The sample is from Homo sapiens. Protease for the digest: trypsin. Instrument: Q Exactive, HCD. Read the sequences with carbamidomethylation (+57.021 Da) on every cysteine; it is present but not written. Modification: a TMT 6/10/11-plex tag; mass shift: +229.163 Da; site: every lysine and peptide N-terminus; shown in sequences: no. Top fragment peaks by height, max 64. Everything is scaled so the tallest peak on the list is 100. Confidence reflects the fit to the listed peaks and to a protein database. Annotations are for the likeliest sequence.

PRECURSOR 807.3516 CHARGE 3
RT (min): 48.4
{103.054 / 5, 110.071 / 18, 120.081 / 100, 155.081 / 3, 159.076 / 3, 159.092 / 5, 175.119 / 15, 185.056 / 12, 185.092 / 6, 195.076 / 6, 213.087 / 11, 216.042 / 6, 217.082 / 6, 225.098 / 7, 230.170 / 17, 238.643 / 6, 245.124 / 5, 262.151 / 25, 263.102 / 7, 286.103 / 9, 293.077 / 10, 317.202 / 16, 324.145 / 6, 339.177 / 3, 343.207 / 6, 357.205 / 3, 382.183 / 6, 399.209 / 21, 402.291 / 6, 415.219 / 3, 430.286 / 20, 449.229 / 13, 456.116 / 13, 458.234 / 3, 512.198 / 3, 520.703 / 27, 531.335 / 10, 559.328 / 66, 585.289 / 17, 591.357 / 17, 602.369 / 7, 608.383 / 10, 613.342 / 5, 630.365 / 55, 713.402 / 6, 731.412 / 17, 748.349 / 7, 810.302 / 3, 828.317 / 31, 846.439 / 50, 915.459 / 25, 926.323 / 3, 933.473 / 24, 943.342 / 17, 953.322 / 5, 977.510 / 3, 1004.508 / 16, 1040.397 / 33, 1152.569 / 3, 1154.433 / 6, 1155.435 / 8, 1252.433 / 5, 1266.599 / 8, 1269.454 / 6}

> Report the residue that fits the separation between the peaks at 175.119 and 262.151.
That is a gap of 87.032, so it matches serine (S) (residue mass 87.032).

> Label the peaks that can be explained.
175.119 -> y1 +R, 262.151 -> y2 +S, 399.209 -> y3 +H, 585.289 -> y4 +W, 828.317 -> y5 +Y[+79.9663], 943.342 -> y6 +D, 1040.397 -> y7 +P, 520.703 -> y7 2+, 1154.433 -> y8 +N, 317.202 -> b1 +S, 430.286 -> b2 +L, 559.328 -> b3 +E, 630.365 -> b4 +A, 731.412 -> b5 +T, 846.439 -> b6 +D, 933.473 -> b7 +S, 1004.508 -> b8 +A, 1266.599 -> b10 +FD, 245.124 -> y2-NH3, 382.183 -> y3-NH3, 810.302 -> y5-H2O, 926.323 -> y6-NH3, 1252.433 -> y9-NH3, 713.402 -> b5-H2O, 915.459 -> b7-H2O, 402.291 -> a2, 531.335 -> a3, 602.369 -> a4, 159.076 -> int SA, 185.092 -> int PD-CO, 213.087 -> int PD, 217.082 -> int TD, 225.098 -> int HS, 263.102 -> int FD, 324.145 -> int WH, 415.219 -> int LEAT, 456.116 -> int PDY[+79.9663], 110.071 -> imm H, 120.081 -> imm F, 159.092 -> imm W, 216.042 -> imm Y(ph), 230.170 -> cleaved tag, 1155.435 -> y8 M+1

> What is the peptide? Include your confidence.
1. SLEATDSAFDNPDY[+79.9663]WHSR [99%]

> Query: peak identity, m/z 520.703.
m/z 520.703, ion y7 2+, the last 7 residues (PDYWHSR), charge 2+.